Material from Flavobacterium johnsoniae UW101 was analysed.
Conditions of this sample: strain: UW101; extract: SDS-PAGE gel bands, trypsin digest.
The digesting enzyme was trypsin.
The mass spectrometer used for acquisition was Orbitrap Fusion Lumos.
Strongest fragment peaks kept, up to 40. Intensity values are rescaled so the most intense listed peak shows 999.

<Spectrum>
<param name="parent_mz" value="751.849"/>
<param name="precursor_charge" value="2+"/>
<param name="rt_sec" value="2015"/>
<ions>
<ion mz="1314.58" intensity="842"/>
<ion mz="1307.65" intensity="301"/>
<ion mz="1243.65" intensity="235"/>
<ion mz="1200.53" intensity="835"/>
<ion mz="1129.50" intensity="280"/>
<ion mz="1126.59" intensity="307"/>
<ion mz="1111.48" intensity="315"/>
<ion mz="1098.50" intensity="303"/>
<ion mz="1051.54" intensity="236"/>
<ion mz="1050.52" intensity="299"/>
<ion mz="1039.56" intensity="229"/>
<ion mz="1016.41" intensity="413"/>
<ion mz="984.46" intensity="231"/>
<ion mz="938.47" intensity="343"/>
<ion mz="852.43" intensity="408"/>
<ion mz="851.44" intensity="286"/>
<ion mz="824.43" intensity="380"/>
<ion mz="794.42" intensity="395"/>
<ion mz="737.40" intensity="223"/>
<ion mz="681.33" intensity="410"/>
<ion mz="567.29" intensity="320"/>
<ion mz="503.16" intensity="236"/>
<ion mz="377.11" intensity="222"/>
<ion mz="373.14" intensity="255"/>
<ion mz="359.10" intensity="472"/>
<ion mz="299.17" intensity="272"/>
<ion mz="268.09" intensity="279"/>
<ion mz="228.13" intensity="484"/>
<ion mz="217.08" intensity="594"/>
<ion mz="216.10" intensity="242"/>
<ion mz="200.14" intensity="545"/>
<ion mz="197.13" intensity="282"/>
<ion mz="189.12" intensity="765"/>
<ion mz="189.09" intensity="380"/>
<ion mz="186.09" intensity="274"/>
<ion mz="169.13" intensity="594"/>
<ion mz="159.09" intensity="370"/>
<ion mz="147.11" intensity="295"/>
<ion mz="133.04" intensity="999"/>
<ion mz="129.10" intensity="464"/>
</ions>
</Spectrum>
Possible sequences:
- DTC[+57.0215]SGLGSHTLANLG: 99%
Elemental formula: C60H99N19O24S
Calculated mass: 1501.6831 Da
Bonds covered: 7 of 14
Source protein: Endonuclease I (Fjoh_4721, A5FAP8)
Organism: Flavobacterium johnsoniae
Termini: one end was not made by the enzyme
Labelled peaks:
- C(cam) immonium, 133.04
- int AN, 186.09
- a2+, 189.09
- y2+, 189.12
- int NL-CO, 200.14
- b2+, 217.08
- int NL, 228.13
- int LAN, 299.17
- b3-H2O+, 359.10
- b3+, 377.11
- b5-H2O+, 503.16
- y8-H2O+, 794.42
- y9-H2O+, 851.44
- b10+, 1016.41
- y11+, 1039.56
- b11-H2O+, 1111.48
- y12+, 1126.59
- b11+, 1129.50
- b12+, 1200.53
- b13+, 1314.58